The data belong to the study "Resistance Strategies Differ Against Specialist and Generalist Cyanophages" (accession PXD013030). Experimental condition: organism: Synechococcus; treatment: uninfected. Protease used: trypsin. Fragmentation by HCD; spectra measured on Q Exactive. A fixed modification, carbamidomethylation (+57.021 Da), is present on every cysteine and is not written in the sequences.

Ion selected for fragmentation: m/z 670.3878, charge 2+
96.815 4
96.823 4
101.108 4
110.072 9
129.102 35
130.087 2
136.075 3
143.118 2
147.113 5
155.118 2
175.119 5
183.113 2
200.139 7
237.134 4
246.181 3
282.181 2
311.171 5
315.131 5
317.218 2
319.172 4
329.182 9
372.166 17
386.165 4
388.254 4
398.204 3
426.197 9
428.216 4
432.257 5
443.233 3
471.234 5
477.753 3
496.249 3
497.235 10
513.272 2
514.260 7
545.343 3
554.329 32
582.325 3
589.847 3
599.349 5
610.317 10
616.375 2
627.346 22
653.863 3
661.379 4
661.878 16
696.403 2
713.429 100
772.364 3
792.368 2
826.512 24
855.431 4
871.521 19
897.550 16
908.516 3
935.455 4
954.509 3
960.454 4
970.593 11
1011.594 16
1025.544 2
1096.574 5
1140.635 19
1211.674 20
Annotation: y1+ (175.119); y3+ (319.172); y4+ (432.257); y5+ (545.343); y6+ (616.375); y7+ (713.429); y8+ (826.512); y9+ (897.550); y10+ (1011.594); y11+ (1140.635); y12+ (1211.674); b2+ (200.139); b3+ (329.182); b5+ (514.260); b6+ (627.346); b9+ (908.516); y6-NH3+ (599.349); y7-NH3+ (696.403); b2-NH3+ (183.113); b3-H2O+ (311.171); b4-NH3+ (426.197); b5-H2O+ (496.249); b5-NH3+ (497.235); b6-NH3+ (610.317); a1+ (101.108); parent-H2O++ (661.379); parent-NH3++ (661.878); ALP internal (282.181); AEN internal (315.131); AENA internal (386.165); ENAL internal (428.216)
Call: KAENALPAILSGR (prob. 0.99)
Mods: none; Elemental formula: C58H102N18O18; Mass error: -0.7 ppm; Explained intensity: 62%; Bonds covered: 11 of 12; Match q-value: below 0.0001; Stretches of unproven order: S11-G12
Probably co-isolated: YAHVGDVIVAAVK [z=2] - y1+ (147.113); y2+ (246.181); y3+ (317.218); b3+ (372.166); y4+ (388.254); b4+ (471.234); b8+ (855.431); y9+ (871.521); b9+ (954.509); y10+ (970.593); b10+ (1025.544); b11+ (1096.574)